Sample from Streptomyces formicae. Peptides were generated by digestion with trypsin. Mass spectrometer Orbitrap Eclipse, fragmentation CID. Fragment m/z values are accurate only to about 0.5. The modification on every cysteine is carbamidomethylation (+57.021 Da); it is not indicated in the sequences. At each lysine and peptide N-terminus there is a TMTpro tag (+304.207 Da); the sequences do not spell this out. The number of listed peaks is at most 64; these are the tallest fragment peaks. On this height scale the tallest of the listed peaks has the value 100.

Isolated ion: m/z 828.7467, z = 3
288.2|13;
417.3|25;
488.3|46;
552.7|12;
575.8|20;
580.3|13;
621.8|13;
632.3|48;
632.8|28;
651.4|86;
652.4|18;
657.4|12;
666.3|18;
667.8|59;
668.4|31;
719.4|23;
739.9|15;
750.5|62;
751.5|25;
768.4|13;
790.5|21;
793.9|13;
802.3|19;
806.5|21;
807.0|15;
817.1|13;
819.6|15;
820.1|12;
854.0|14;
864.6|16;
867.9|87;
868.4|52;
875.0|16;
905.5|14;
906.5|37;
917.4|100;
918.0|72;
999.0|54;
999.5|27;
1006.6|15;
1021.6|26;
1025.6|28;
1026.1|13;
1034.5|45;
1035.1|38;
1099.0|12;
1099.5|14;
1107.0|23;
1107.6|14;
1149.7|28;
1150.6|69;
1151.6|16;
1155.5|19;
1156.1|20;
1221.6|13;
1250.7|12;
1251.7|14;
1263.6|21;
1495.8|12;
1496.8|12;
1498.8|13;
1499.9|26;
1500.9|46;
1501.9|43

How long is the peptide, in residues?
Length: 20 residues.

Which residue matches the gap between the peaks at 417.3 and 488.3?
It works out to 71.0, which fits alanine (A) (residue mass 71.0).

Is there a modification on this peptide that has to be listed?
No.

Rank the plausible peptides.
* VAAECAEDLAEDGVVYAEIR (99%)

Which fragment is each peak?
288.2 [y2 +IR], 417.3 [y3 +E], 488.3 [y4 +A], 651.4 [y5 +Y], 750.5 [y6 +V], 906.5 [y8 +GV], 1021.6 [y9 +D], 575.8 [y10++ +E], 1221.6 [y11 +A], 905.5 [y16++], 1263.6 [b9], 632.3 [b9++], 867.9 [b14++], 917.4 [b15++ +V], 999.0 [b16++ +Y], 1034.5 [b17++ +A], 1099.0 [b18++ +E], 1155.5 [b19++ +I], 657.4 [b4-H2O], 1025.6 [b17-H2O++], 667.8 [b10++ or y12++], 1150.6 [y10 or b8], 652.4 [y5 isotope], 751.5 [y6 isotope]

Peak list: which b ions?
b9, b14, b15, b16, b17, b18 and b19.

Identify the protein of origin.
Adenosine deaminase (add, A0A291QEQ8), residues 98 to 117.